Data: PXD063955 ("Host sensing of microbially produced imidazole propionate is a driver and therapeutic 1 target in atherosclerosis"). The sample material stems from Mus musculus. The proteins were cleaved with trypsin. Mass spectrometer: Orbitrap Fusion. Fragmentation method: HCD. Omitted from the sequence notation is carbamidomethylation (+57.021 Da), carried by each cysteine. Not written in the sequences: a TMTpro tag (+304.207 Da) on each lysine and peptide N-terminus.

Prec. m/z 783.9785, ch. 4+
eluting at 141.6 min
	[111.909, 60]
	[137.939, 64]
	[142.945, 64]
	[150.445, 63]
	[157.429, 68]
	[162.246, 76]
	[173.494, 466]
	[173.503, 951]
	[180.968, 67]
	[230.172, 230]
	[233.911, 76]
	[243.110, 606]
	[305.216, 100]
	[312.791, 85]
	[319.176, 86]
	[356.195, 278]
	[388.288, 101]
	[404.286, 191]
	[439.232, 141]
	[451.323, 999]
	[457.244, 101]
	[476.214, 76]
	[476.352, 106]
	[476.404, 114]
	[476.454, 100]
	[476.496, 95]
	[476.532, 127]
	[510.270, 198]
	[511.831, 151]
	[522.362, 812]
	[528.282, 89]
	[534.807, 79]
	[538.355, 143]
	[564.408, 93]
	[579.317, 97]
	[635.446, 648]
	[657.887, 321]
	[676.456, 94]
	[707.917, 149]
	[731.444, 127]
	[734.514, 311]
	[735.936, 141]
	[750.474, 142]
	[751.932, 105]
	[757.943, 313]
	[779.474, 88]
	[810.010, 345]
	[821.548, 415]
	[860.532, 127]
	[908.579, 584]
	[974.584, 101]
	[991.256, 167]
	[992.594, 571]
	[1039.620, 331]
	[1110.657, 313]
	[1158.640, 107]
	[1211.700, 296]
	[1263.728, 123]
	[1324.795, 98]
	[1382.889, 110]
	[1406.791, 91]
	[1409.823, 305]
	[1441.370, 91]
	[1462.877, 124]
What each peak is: 451.323 [y1] | 992.594 [y6] | 810.010 [y9^2+] | 657.887 [b6^2+] | 757.943 [b8^2+] | 404.286 [b1] | 511.831 [b4^2+] | 750.474 [y4] | 860.532 [y10^2+] | 974.584 [y12^2+] | 305.216 [whole tag] | 564.408 [y2] | 779.474 [p-H2O^4+]
Assignment: VKGEYEVTPPKLEGELK, probability 90%
Theoretical neutral mass: 3131.8588 Da; Precursor mass error: +8.3 ppm; Cleavages seen: 10 of 16; Protein match: AHNAK nucleoprotein (Ahnak, E9Q616); Position in protein: 712-728; Observed mass: 3131.885 Da